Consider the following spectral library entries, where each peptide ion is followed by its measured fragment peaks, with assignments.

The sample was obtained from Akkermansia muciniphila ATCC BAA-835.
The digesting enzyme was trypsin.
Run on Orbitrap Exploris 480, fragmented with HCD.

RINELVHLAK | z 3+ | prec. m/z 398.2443
    [102.0550,110] "imm. E"
    [110.0712,334] "imm. H"
    [120.0807,919]
    [129.1022,276] "y1-H2O"
    [130.0860,148] "y1-NH3"
    [136.0756,325]
    [147.1128,224] "y1"
    [175.1192,130]
    [191.1177,714]
    [201.1238,47] "y2-NH3"
    [207.1131,87]
    [218.1503,69] "y2"
    [219.1122,128]
    [223.1545,83]
    [234.6504,197] "y4^2"
    [237.1347,57]
    [251.1505,176]
    [254.1618,91]
    [270.1934,59] "b2"
    [284.1846,64] "y5^2"
    [289.1360,362]
    [300.1181,112]
    [304.1750,48]
    [322.1867,47] "HLA internal"
    [331.2341,137] "y3"
    [341.1896,59]
    [350.2226,112]
    [361.1827,364]
    [362.1913,47]
    [365.1853,174]
    [381.1751,65]
    [384.2363,205] "b3"
    [392.5704,68] "precursor-NH3^3"
    [402.2822,47]
    [421.2521,47]
    [431.1576,50]
    [431.7480,257] "b7^2"
    [440.2407,58]
    [450.2143,111]
    [455.2242,79]
    [460.2523,314]
    [468.2932,316] "y4"
    [480.2120,125]
    [485.2825,150] "a4"
    [488.2902,76] "b8^2"
    [513.2775,735] "b4"
    [532.8126,50]
    [559.2544,60]
    [559.3641,86]
    [560.3633,121]
    [565.3469,63]
    [566.3488,184]
    [567.3599,287] "y5"
    [577.2648,1000]
    [598.3661,54] "a5"
    [607.3199,335]
    [622.3828,75]
    [626.3617,351] "b5"
    [630.3987,57]
    [631.4038,127]
    [650.3777,104]
    [681.3721,233]
    [697.4444,100]
    [725.4317,323] "b6"
Conf.: very high, 99%

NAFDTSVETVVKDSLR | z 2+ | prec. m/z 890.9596
    [110.0714,72]
    [120.0807,408] "imm. F"
    [129.1022,172]
    [136.0756,91]
    [141.0661,57]
    [143.0818,65]
    [158.0925,326] "a2"
    [175.1190,128] "y1"
    [186.0873,491] "b2"
    [272.1238,63]
    [316.1299,59] "b3-NH3"
    [333.1558,356] "b3"
    [334.1435,65]
    [364.1497,93] "FDT internal"
    [375.2352,316] "y3"
    [431.1566,71] "b4-NH3"
    [448.1824,205] "b4"
    [490.2620,199] "y4"
    [532.2173,59]
    [549.2292,131] "b5"
    [600.2435,56]
    [601.2292,57]
    [616.8456,87] "y11^2"
    [618.2480,99] "b6-H2O"
    [618.3578,319] "y5"
    [629.4085,62]
    [636.2603,55] "b6"
    [641.3779,124]
    [658.3553,56]
    [667.3708,273] "y12^2"
    [669.3475,78]
    [678.3884,70]
    [679.3874,243]
    [717.4385,421]
    [724.8844,198] "y13^2"
    [789.4133,117] "y14-H2O^2"
    [792.4650,55]
    [793.4539,73]
    [798.4171,586] "y14^2"
    [816.4986,221] "y7"
    [833.9385,163] "y15^2"
    [838.9306,83]
    [864.3959,55]
    [872.4849,95]
    [873.4442,165]
    [881.9548,292] "precursor-H2O^2"
    [882.4463,360] "precursor-NH3^2"
    [917.5421,576] "y8"
    [921.5175,88]
    [947.4225,57]
    [1028.5660,84] "y9-H2O"
    [1029.5309,58]
    [1046.5859,1000] "y9"
    [1145.6555,512] "y10"
    [1146.6428,162]
    [1151.0999,57]
    [1214.6609,62]
    [1232.6843,651] "y11"
    [1281.7544,203]
    [1333.7333,469] "y12"
    [1334.7188,148]
    [1430.7568,57] "y13-H2O"
    [1448.7576,629] "y13"
    [1595.8259,172] "y14"
Conf.: very high, 99%